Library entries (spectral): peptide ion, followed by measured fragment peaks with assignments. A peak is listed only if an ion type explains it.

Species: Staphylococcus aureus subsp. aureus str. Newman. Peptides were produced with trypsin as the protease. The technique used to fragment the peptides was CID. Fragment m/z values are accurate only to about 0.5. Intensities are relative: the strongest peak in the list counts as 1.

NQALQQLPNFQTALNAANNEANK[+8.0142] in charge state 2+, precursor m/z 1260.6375
(469.27,0.145) y4
(537.56,0.184) b5-H2O
(538.40,0.232) b5-NH3
(583.37,0.135) y5
(683.48,0.254) b6
(768.54,0.323) y7
(769.67,0.190) y7 isotope
(779.57,0.476) b7-NH3
(796.57,0.631) b7
(797.46,0.189) b7 isotope
(839.55,0.198) y8
(953.60,0.464) y9
(1066.67,0.205) y10
(1067.65,0.165) y10 isotope
(1120.54,0.159) y11-NH3
(1238.80,0.594) y12
(1239.87,0.220) y12 isotope
(1349.79,0.148) y13-NH3
(1366.77,0.199) y13
(1550.98,0.190) b14-NH3
(1724.99,1.000) y16
Assignment confidence: confident

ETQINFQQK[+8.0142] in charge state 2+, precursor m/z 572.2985
(283.24,0.050) y2
(341.14,0.399) b3-H2O
(359.28,0.039) b3
(411.34,0.098) y3
(454.27,0.339) b4-H2O
(457.26,0.144) y7++
(472.27,0.040) b4
(541.37,0.038) y4-NH3
(558.41,0.312) y4
(563.15,0.144) prec-H2O++
(655.45,0.112) y5-NH3
(672.49,1.000) y5
(673.40,0.028) y5 isotope
(715.50,0.234) b6-H2O
(768.60,0.025) y6-NH3
(785.56,0.272) y6
(843.48,0.019) b7-H2O
(861.64,0.037) b7
(913.60,0.078) y7
(989.56,0.033) b8
(996.62,0.020) y8-H2O
Assignment confidence: confident

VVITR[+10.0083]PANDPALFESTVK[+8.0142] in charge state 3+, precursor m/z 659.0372
(500.43,0.021) y9++
(571.44,0.027) y5
(650.30,0.242) y12++
(699.05,0.023) y13++
(718.55,0.080) y6
(832.73,0.155) y15++
(889.22,1.000) y16++
Assignment confidence: confident

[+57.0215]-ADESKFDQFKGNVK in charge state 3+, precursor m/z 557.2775
(244.04,0.111) b2
(373.22,0.047) b3
(417.25,0.129) y4
(514.68,0.125) y13+++
(545.60,0.306) y5
(546.45,0.049) y5 isotope
(570.35,0.298) b5-H2O
(606.10,0.138) y10++
(649.65,0.567) y11++
(692.56,0.080) y6
(705.10,0.516) y12-H2O++
(714.13,0.953) y12++
(771.72,1.000) y13++
(850.45,0.127) b7
Assignment confidence: probable